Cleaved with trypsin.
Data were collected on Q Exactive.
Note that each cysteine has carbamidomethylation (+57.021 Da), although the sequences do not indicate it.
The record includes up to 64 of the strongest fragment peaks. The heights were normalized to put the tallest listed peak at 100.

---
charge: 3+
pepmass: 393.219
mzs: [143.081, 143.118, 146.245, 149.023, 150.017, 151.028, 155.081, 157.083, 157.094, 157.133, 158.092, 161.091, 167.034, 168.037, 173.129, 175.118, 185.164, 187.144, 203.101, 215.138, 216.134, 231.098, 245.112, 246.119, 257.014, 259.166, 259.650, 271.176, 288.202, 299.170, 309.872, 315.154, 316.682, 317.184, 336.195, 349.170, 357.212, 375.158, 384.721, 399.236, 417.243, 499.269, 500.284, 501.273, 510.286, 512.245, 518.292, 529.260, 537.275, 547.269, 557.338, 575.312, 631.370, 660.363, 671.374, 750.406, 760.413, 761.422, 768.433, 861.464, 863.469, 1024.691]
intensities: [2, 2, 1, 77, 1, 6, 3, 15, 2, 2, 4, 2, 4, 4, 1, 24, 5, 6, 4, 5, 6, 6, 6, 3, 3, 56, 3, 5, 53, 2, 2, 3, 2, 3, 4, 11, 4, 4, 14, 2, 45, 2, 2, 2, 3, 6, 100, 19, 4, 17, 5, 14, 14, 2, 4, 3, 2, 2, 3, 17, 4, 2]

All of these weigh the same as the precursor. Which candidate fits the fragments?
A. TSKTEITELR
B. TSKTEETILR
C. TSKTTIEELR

Pick A, TSKTEITELR. b and y ions that find a matching peak: 10 for A, 7 for B and 7 for C.

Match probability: 99%
Assigned peaks: [(518.29, "y4"), (288.20, "y2"), (417.24, "y3"), (175.12, "y1"), (529.26, "b5-H2O"), (547.27, "b5"), (861.46, "y7"), (631.37, "y5"), (231.10, "TE internal"), (216.13, "SK internal"), (187.14, "IT-CO internal"), (271.18, "y2-NH3"), (215.14, "IT internal"), (158.09, "y1-NH3"), (203.10, "TE-CO internal"), (317.18, "b3"), (259.65, "y4^2"), (161.09, "a2"), (760.41, "y6"), (399.24, "y3-H2O"), (500.28, "y4-H2O"), (299.17, "b3-H2O")]